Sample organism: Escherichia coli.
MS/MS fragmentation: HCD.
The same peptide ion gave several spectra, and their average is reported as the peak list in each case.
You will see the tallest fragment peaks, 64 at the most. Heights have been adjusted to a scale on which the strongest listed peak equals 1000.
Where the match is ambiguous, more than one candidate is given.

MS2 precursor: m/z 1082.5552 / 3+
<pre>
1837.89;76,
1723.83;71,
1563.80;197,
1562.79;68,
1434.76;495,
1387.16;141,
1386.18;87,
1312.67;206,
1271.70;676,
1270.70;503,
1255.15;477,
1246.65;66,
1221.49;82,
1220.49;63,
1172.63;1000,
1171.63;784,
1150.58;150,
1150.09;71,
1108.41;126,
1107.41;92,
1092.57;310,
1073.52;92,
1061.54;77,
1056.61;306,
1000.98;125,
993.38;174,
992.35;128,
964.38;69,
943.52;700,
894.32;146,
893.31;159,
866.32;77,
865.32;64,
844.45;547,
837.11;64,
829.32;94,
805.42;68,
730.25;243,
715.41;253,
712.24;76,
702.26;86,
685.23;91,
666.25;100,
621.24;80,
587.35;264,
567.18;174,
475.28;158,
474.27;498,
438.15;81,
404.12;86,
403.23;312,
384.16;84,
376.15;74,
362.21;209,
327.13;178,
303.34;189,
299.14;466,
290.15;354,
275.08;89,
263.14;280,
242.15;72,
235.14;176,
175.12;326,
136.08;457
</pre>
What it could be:
1) YVVLM(ox)DPLDGSSNIDVNVSVGTIFSIYRR	0.90
Modifications: oxidation on M5 | Calculated monoisotopic mass: 3244.6438 Da | Share of listed intensity explained: 20% | Protein: Fructose-1,6-bisphosphatase class 1 (fbp, P0A993) | Taxon: Escherichia coli | Order taken from the database: Y1-V2, P7-L8, G10-R28
Peak labels:
<pre>
1837.89;76 "?",
1723.83;71 "?",
1563.80;197 "?",
1562.79;68 "?",
1434.76;495 "?",
1387.16;141 "?",
1386.18;87 "y25^2+",
1312.67;206 "y24^2+",
1271.70;676 "?",
1270.70;503 "?",
1255.15;477 "y23^2+",
1246.65;66 "y23-17^2+",
1221.49;82 "?",
1220.49;63 "?",
1172.63;1000 "?",
1171.63;784 "?",
1150.58;150 "y21^2+ isotope",
1150.09;71 "y21^2+",
1108.41;126 "?",
1107.41;92 "?",
1092.57;310 "y20^2+",
1073.52;92 "?",
1061.54;77 "?",
1056.61;306 "?",
1000.98;125 "?",
993.38;174 "?",
992.35;128 "?",
964.38;69 "?",
943.52;700 "?",
894.32;146 "?",
893.31;159 "?",
866.32;77 "?",
865.32;64 "?",
844.45;547 "?",
837.11;64 "?",
829.32;94 "?",
805.42;68 "?",
730.25;243 "?",
715.41;253 "?",
712.24;76 "?",
702.26;86 "?",
685.23;91 "?",
666.25;100 "?",
621.24;80 "?",
587.35;264 "?",
567.18;174 "?",
475.28;158 "?",
474.27;498 "?",
438.15;81 "?",
404.12;86 "?",
403.23;312 "?",
384.16;84 "?",
376.15;74 "internal LM(ox)D",
362.21;209 "b3",
327.13;178 "?",
303.34;189 "?",
299.14;466 "?",
290.15;354 "?",
275.08;89 "?",
263.14;280 "b2",
242.15;72 "?",
235.14;176 "a2",
175.12;326 "y1",
136.08;457 "Imm-Y"
</pre>